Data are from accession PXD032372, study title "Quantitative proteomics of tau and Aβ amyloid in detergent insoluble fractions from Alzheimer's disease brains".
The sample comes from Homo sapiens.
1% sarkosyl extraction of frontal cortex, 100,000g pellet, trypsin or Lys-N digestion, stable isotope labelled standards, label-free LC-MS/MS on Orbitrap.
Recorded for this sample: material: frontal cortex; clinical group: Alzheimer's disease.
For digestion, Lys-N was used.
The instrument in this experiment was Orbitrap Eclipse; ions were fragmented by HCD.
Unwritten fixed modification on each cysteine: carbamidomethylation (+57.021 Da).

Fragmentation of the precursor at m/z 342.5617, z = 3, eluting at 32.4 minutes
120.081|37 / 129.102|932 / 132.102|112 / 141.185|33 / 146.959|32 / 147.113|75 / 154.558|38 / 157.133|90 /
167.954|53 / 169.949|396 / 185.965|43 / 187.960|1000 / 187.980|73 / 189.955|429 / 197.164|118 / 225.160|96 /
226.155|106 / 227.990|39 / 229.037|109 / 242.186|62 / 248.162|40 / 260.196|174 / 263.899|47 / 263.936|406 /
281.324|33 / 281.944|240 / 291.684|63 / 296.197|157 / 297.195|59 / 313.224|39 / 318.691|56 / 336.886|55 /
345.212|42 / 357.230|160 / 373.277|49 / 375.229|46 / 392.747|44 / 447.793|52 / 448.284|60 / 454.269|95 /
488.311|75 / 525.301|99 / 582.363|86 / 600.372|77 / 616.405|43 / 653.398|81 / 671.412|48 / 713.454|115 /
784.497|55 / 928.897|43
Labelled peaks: 132.10 -> y1+, 225.16 -> b2-NH3+, 242.19 -> b2+, 260.20 -> y2+, 296.20 -> b3-NH3+, 313.22 -> b3+, 318.69 -> b6-NH3++, 336.89 -> p-NH3+++, 357.23 -> y6++, 373.28 -> y3+, 375.23 -> b7-NH3++, 392.75 -> y7++, 447.79 -> b8++, 454.27 -> internal PKDI, 488.31 -> y4+, 582.36 -> internal PKDIK, 616.41 -> y5+, 653.40 -> b6+, 713.45 -> y6+, 784.50 -> y7+
ID: KLAPKDIKI
Conf.: 99%
Alternative assignments: none in contention
Modifications: none
Calculated mass: 1024.6645 Da
Mass error: -1.2 ppm
Cleavages seen: 7 of 8
Protein match: Beta-centractin (ACTR1B, P42025)
Location: 320-328
Species: Homo sapiens
Residues the ladder does not order: K1-L2